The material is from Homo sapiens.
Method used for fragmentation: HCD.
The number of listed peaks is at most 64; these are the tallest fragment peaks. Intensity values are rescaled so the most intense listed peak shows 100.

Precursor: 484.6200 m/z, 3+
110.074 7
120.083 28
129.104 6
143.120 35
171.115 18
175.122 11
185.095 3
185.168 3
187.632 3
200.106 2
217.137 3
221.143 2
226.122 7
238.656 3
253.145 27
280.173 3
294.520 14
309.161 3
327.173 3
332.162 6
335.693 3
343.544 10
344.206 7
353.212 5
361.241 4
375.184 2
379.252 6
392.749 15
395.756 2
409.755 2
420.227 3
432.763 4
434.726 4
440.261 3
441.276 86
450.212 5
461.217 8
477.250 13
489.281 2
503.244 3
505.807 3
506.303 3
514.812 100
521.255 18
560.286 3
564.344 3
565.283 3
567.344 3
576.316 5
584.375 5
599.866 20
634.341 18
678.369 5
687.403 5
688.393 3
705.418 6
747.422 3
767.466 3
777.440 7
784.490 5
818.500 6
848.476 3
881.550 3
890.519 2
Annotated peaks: y1 (175.122), y5 (584.375), y7 (784.490), y7++ (392.749), y8 (881.550), y8++ (441.276), y9++ (514.812), y10++ (564.344), y11++ (599.866), y5-NH3 (567.344), y7-NH3 (767.466), y8-NH3++ (432.763), y9-H2O++ (505.807), y9-NH3++ (506.303), int(AV-CO) (143.120), int(AV) (171.115), int(PS) (185.095), F immonium (120.083)
Best match: PRAVFPSIVGRPR
Confidence: 0.90
Elemental formula: C66H110N22O15 | Precursor mass error: -9.6 ppm | Share of listed intensity explained: 57% | Cleavages seen: 7 of 12